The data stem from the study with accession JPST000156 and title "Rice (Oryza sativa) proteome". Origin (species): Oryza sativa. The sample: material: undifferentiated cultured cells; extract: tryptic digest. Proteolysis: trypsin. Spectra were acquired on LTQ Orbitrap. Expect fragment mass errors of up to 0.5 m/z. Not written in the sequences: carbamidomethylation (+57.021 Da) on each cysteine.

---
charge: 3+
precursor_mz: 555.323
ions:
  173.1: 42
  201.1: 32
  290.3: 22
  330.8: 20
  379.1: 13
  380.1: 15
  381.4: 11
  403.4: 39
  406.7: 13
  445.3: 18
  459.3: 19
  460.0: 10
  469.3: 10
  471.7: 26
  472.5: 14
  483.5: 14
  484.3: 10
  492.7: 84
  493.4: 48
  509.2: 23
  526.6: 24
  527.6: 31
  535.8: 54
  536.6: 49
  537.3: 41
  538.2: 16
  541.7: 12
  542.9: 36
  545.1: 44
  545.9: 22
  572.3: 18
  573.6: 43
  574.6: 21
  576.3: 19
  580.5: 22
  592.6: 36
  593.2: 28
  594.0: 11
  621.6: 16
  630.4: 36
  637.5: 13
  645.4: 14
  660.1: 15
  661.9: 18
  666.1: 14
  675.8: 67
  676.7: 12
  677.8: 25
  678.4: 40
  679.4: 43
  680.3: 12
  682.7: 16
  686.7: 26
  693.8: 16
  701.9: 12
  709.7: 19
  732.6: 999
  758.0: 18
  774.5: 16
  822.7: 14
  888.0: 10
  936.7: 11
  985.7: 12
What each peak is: 675.8 = y13²⁺, 732.6 = y14²⁺ +L, 201.1 = b2 +SI, 678.4 = b6, 545.1 = b10²⁺, 173.1 = a2
Potential peptides:
* SILNIHPSLLPAFGGK, probability 0.99
Modified residues: none | Molecular formula: C78H126N20O20 | Calculated mass: 1662.9457 Da | Matched intensity: 49% | Cleavages seen: 4 of 15 | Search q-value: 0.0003